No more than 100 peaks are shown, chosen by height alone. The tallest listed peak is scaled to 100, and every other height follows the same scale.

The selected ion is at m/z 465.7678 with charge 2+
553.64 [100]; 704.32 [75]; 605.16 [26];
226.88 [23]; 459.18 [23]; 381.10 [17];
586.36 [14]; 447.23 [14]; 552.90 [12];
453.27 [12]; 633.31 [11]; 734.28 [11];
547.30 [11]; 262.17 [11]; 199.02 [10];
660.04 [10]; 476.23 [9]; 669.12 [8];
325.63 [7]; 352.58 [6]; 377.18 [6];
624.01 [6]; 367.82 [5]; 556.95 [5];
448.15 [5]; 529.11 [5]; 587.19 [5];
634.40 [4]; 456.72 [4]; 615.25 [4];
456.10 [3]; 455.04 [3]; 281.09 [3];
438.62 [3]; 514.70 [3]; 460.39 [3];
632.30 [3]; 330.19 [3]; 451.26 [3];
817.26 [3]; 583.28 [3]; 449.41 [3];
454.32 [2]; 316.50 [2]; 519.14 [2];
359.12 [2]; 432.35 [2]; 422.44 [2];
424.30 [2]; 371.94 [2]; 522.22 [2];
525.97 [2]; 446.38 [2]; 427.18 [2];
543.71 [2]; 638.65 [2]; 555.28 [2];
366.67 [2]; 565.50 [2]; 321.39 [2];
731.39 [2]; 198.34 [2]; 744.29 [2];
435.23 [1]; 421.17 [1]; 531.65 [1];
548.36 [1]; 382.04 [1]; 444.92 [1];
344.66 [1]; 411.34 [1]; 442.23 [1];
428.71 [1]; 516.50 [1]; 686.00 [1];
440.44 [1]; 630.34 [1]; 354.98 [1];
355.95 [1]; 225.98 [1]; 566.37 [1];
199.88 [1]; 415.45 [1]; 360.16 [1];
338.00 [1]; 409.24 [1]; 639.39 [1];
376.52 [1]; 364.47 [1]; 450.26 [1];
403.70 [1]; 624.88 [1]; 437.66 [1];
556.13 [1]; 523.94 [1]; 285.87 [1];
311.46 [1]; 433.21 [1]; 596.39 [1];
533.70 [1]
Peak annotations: {"262.17": "y2", "377.18": "y3", "476.23": "y4", "605.16": "y5", "704.32": "y6", "817.26": "y7", "669.12": "b6", "359.12": "y3-H2O", "459.18": "y4-NH3", "199.02": "a2"}
Best match: LLVEVDSR (99%)
Modifications: none
Chemical formula: C40H71N11O14
Precursor mass error: +3.1 ppm
Protein: GDP-mannose 4,6-dehydratase (gmd, A0A2T5IQ36)
Position in protein: 291-298
Taxon: Trichococcus patagoniensis
Measured neutral mass: 929.521 Da
Order not fixed by the main ion series: S7-R8

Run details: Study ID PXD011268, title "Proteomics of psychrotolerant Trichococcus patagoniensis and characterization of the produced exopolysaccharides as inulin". Derived from Trichococcus patagoniensis. The sample: strain: DSM 18806T; material: cells; treatment: growth at 30 °C; extract: French press lysate, in-gel tryptic digest; fraction: gel slice c. The protein sample was treated with trypsin for digestion. MS instrument: LTQ Orbitrap | fragmentation: CID. The fragment scans are low resolution (about ±0.5 m/z).